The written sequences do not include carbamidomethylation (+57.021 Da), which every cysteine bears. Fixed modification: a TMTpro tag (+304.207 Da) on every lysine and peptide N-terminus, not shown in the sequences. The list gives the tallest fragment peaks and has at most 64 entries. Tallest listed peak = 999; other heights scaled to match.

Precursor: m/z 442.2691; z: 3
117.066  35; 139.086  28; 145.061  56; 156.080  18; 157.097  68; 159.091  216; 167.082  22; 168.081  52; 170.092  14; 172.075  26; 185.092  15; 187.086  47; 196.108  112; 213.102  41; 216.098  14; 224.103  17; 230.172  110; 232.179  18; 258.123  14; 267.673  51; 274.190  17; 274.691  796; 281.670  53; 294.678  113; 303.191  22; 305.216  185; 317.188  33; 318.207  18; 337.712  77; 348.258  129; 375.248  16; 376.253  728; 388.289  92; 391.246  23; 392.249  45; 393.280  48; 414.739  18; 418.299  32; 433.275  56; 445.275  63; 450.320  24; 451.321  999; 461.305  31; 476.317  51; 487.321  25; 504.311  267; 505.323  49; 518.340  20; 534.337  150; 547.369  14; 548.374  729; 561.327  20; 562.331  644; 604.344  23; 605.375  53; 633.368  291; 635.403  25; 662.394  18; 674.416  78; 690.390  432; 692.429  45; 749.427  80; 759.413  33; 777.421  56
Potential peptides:
#1 AWAGSPK - high, 99%
Share of listed intensity explained: 79%
Bond coverage: 6 of 6
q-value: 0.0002
Protein match: D-3-phosphoglycerate dehydrogenase (PHGDH, O43175)
Species: Homo sapiens
Precursor neutral mass: 1323.785 Da
Residues the ladder does not order: none
Marked peaks:
- GS-CO internal, 117.066
- GS internal, 145.061
- SP-CO internal, 157.097
- imm W, 159.091
- SP-H2O internal, 167.082
- SP internal, 185.092
- AGS internal, 216.098
- WA internal, 258.123
- y2²⁺, 274.691
- tag ion, 305.216
- y6³⁺, 317.188
- y3²⁺, 318.207
- y4-H2O²⁺, 337.712
- a1, 348.258
- b1, 376.253
- y1, 451.321
- a2, 534.337
- y2, 548.374
- b2, 562.331
- a3, 605.375
- b3, 633.368
- y3, 635.403
- a4, 662.394
- y4-H2O, 674.416
- b4, 690.390
- y4, 692.429
- a5, 749.427
- b5-H2O, 759.413
- b5, 777.421

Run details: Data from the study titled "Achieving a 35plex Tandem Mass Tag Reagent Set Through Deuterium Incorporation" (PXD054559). The specimen is from Homo sapiens. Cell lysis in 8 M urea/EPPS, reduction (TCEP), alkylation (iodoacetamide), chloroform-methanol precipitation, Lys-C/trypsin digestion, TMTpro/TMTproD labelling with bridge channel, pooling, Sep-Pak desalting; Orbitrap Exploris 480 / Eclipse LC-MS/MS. Conditions of this sample: material: cells. The sample was digested using trypsin. Ions fragmented via HCD.